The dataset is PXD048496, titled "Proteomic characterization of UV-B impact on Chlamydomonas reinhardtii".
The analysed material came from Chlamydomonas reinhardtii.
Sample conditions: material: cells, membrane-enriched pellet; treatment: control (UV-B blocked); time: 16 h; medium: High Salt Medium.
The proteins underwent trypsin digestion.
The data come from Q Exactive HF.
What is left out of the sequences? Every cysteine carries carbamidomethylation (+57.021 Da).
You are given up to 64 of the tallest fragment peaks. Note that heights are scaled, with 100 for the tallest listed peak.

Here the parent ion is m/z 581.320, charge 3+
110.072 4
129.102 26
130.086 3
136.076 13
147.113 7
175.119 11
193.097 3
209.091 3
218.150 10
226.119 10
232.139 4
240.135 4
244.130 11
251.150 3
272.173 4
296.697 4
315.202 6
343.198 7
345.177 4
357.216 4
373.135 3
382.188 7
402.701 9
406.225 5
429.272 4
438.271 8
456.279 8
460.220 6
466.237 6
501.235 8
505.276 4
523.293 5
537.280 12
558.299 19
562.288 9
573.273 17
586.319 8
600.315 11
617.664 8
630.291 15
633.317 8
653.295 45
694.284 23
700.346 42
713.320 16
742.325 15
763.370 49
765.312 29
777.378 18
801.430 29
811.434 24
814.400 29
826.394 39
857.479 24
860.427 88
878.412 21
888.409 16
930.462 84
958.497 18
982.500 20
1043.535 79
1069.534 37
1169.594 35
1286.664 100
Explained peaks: 147.11 y1, 218.15 y2, 801.43 y7, 930.46 y8, 1043.54 y9, 600.32 y11^2, 1286.66 y12, 357.22 b3, 456.28 b4, 129.10 y1-18, 130.09 y1-17, 438.27 b4-18, 226.12 int. VSG-18, 244.13 int. VSG, 315.20 int. KVS, 343.20 int. DKV
Peptide candidates:
#1 IDKVSGVIETNRPDAK (high, 98%)
Monoisotopic mass: 1740.9370 Da
Explained intensity: 34%
Backbone bonds with an ion: 8 of 15
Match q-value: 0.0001
Protein match: 26S proteasome regulatory subunit RPN7 (CHLRE_13g581450v5, A0A2K3D0E5)
Protein positions: 342-357